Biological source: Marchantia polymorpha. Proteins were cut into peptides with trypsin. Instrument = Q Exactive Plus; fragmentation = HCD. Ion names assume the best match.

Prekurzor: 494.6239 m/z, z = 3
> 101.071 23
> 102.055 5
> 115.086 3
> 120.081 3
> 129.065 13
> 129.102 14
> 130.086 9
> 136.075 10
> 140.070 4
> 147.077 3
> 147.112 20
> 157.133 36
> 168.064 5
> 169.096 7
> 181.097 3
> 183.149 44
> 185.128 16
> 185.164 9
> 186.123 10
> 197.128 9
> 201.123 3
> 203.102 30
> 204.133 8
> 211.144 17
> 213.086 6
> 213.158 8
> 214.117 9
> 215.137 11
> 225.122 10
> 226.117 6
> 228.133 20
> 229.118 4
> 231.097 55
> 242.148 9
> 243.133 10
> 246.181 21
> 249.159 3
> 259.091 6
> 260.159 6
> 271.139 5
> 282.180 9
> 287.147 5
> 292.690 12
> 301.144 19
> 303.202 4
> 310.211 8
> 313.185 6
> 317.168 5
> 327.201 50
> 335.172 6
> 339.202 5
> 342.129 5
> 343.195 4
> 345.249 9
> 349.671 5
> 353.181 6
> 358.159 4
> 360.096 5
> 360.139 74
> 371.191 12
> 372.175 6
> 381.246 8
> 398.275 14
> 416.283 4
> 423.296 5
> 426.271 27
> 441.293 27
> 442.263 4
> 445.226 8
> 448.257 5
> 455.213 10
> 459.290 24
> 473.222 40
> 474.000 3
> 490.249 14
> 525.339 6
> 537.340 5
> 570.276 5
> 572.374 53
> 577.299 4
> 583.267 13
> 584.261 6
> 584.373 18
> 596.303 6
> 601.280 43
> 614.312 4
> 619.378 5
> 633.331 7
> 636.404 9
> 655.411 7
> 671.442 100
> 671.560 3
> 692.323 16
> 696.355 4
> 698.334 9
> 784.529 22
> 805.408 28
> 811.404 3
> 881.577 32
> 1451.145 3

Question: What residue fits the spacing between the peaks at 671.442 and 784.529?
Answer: Gap: 113.087 | Match: leucine or isoleucine (L/I) | Residue mass: 113.084

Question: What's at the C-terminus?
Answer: Lysine, i.e. K.

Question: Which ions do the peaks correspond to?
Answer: 101.071 -> Imm-Q, 102.055 -> Imm-E, 129.102 -> y1-H2O, 130.086 -> y1-NH3, 147.112 -> y1, 183.149 -> int. PL-CO, 185.164 -> int. LV-CO, 186.123 -> int. NV-CO, 203.102 -> a2, 211.144 -> int. PL, 213.086 -> b2-H2O, 213.158 -> int. LV, 214.117 -> int. NV, 215.137 -> int. EL-CO, 225.122 -> int. EL-H2O, 226.117 -> int. QP, 228.133 -> int. LN, 231.097 -> b2, 242.148 -> int. LQ, 243.133 -> int. EL, 246.181 -> y2, 259.091 -> int. EE, 310.211 -> int. PLV, 313.185 -> int. NVV, 327.201 -> int. VLN, 339.202 -> int. LQP, 342.129 -> b3-H2O, 345.249 -> y3, 353.181 -> int. ELQ-H2O, 360.139 -> b3, 371.191 -> int. ELQ, 372.175 -> int. EEL, 423.296 -> int. PLVL, 426.271 -> int. VLNV, 441.293 -> y8 2+, 442.263 -> y4-NH3, 445.226 -> a4, 455.213 -> b4-H2O, 459.290 -> y4, 473.222 -> b4, 537.340 -> int. PLVLN, 572.374 -> y5, 583.267 -> b5-H2O, 601.280 -> b5, 636.404 -> int. PLVLNV, 671.442 -> y6, 698.334 -> b6, 784.529 -> y7, 881.577 -> y8

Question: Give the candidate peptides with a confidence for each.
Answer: TEELQPLVLNVVK - secure, 99%

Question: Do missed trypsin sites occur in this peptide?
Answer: Zero.

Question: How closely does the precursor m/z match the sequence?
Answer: The mass error is -0.2 ppm, as the calculated m/z is 494.6240.

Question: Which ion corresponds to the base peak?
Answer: Peak at m/z 671.442, assigned y6: the last 6 residues (VLNVVK), charge 1+.